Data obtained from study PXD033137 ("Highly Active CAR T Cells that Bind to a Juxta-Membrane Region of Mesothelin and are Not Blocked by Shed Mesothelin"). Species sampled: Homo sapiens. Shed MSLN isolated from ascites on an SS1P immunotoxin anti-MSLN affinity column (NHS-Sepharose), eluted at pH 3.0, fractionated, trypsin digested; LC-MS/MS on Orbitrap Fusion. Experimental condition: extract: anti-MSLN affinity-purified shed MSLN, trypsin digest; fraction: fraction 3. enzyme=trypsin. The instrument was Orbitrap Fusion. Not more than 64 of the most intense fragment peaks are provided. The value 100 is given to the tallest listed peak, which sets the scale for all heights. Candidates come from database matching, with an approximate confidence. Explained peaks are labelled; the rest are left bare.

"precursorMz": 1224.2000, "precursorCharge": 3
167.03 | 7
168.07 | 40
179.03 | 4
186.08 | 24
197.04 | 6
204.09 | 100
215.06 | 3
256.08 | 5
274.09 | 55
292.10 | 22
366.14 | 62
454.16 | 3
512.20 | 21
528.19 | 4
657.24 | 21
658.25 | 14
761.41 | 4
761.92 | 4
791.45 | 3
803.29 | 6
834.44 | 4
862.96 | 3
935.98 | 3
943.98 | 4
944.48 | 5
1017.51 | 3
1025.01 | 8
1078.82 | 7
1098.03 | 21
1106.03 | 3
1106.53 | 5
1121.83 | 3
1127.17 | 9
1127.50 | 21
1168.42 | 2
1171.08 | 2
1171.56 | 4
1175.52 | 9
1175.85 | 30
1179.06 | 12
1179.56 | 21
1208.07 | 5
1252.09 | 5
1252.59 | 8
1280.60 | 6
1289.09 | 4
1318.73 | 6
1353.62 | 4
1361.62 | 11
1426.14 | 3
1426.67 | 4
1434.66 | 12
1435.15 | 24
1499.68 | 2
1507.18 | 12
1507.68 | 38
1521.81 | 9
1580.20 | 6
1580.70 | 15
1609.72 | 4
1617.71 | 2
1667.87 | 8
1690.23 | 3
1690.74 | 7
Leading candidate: unassigned
Precursor neutral mass: 3669.578 Da